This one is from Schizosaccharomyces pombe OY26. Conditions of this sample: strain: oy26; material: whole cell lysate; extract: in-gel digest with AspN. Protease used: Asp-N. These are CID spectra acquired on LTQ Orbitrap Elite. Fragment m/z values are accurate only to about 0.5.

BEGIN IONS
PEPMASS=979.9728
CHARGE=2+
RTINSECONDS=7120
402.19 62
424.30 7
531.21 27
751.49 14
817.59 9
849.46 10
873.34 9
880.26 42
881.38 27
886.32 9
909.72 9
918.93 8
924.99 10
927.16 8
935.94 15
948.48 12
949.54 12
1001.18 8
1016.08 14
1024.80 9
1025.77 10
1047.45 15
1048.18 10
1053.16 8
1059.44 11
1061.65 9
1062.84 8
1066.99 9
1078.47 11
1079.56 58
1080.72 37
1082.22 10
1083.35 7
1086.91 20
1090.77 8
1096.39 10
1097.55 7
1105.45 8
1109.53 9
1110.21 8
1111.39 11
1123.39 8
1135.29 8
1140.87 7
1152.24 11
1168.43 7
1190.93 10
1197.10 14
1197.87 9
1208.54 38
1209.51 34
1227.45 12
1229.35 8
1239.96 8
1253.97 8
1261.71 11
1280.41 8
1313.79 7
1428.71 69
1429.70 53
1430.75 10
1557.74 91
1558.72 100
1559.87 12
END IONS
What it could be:
1. DFLLDKSFIEGYEPSQA (0.90)
Modified residues: none | Calculated monoisotopic mass: 1957.9309 Da | Mass error: +0.1 ppm | Intensity explained: 59% | Protein: Elongation factor 1-beta (tef5, O74173)
Labelled peaks: 402.19 is y4, 531.21 is y5, 880.26 is y8, 881.38 is y8 iso1, 948.48 is b8-H2O, 1061.65 is b9-H2O, 1079.56 is b9, 1080.72 is b9 iso1, 1123.39 is y10-NH3, 1208.54 is b10, 1209.51 is b10 iso1, 1227.45 is y11, 1428.71 is b12, 1429.70 is b12 iso1, 1557.74 is b13, 1558.72 is b13 iso1